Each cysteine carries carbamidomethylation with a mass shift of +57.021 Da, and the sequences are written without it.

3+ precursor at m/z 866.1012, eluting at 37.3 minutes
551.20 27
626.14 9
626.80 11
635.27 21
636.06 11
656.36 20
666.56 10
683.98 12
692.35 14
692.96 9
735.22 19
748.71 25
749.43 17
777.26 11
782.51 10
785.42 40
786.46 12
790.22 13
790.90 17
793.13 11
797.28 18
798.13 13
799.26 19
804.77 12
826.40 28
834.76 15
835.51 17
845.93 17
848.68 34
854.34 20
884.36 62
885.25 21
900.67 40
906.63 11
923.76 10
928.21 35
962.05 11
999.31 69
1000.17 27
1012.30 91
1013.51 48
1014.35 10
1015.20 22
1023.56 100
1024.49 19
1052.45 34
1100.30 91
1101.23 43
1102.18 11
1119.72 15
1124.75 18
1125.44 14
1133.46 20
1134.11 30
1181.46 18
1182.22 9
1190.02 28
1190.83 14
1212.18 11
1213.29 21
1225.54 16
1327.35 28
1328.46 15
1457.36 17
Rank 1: ALGREEEVQKENLTAMMDGYIAK
Probability: 0.99
Formula: C110H182N30O38S2 | Calculated mass: 2595.2673 Da | Precursor mass error: +5.6 ppm | Intensity explained: 61% | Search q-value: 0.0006 | Protein match: Formate acetyltransferase (C8U37_10827, A0A2T5IKY9) | Taxon: Trichococcus patagoniensis | Precursor neutral mass: 2595.282 Da
Fragment assignments:
| m/z | ion |
|---|---|
| 1023.56 | b18^2+ |
| 1012.30 | b9 |
| 1100.30 | y10 |
| 999.31 | y9 |
| 884.36 | b8 |
| 1101.23 | y10 isotope |
| 900.67 | b16^2+ |
| 785.42 | b7 or y20^3+ |
| 928.21 | y8 |
| 1052.45 | b19^2+ |
| 1190.02 | b21^2+ |
| 1327.35 | y12 |
| 551.20 | y5 |
| 1000.17 | y9 isotope |
| 748.71 | b13^2+ |
| 635.27 | b11^2+ |
| 885.25 | b8 isotope |
| 1213.29 | y11 |
| 1133.46 | b20^2+ |
| 799.26 | b14^2+ |
| 797.28 | y7 |
| 1225.54 | b22^2+ |
| 1328.46 | y12 isotope |
| 834.76 | b15^2+ |
| 692.35 | b12^2+ |
| 804.77 | y21^3+ |
| 906.63 | y16^2+ |

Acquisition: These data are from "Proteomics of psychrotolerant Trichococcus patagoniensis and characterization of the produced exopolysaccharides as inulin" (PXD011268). Organism of origin: Trichococcus patagoniensis. Digested with trypsin. The peptide ions were fragmented by CID; the mass spectrometer was LTQ Orbitrap. Fragment tolerance: 0.5 m/z.